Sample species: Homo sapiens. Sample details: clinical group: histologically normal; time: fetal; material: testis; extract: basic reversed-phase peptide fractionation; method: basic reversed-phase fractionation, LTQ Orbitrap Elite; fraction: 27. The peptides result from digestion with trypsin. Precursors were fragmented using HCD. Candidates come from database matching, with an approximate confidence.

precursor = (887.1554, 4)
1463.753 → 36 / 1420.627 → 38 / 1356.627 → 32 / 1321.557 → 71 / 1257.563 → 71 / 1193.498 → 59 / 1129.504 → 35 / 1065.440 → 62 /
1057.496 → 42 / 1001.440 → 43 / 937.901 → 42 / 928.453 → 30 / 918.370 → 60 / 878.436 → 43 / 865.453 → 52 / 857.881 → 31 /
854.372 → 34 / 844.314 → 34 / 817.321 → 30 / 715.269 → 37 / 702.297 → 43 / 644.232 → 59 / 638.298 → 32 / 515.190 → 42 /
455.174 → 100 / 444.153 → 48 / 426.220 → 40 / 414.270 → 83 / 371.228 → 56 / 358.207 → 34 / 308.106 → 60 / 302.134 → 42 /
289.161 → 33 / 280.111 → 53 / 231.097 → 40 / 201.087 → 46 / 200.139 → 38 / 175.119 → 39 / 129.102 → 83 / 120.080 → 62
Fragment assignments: imm(F) (120.080), y1 (175.119), b2 (200.139), internal-EA (201.087), internal-ET (231.097), internal-C[Carbamidomethyl]F-CO (280.111), y2 (289.161), internal-AET (302.134), internal-C[Carbamidomethyl]F (308.106), b4 (414.270), y3 (426.220), internal-PGC[Carbamidomethyl]E (444.153), internal-C[Carbamidomethyl]FF (455.174), internal-PGC[Carbamidomethyl]EA (515.190), y5-CH4SO (638.298), internal-PGC[Carbamidomethyl]EAE (644.232), y5 (702.297), y6 (817.321), y7-CH4SO (854.372), y13 2+ (857.881), y7 (918.370), b9 (928.453), y14 2+ (937.901), y8-CH4SO (1001.440), b10 (1057.496), y8 (1065.440), y9-CH4SO (1129.504), y9 (1193.498), y10-CH4SO (1257.563), y10 (1321.557), b24-NH3 2+ (1356.627), y11 (1420.627)
Leading candidate: AKLTPGC[Carbamidomethyl]EAEAETEAIC[Carbamidomethyl]FFVQQFTDM[Oxidation]EHNR [0.99]
Mods: carbamidomethylation on C7, carbamidomethylation on C17 and oxidation on M26; Calculated mass: 3544.5697 Da; Precursor error: +6.4 ppm; Share of listed intensity explained: 80%; Protein match: Fatty acid synthase (FASN, P49327); Position in protein: 2353-2382; Taxon: Homo sapiens; Order not shown by the fragments: A1-K2, L3-T4, P5-A9, A11-I16, M26-E27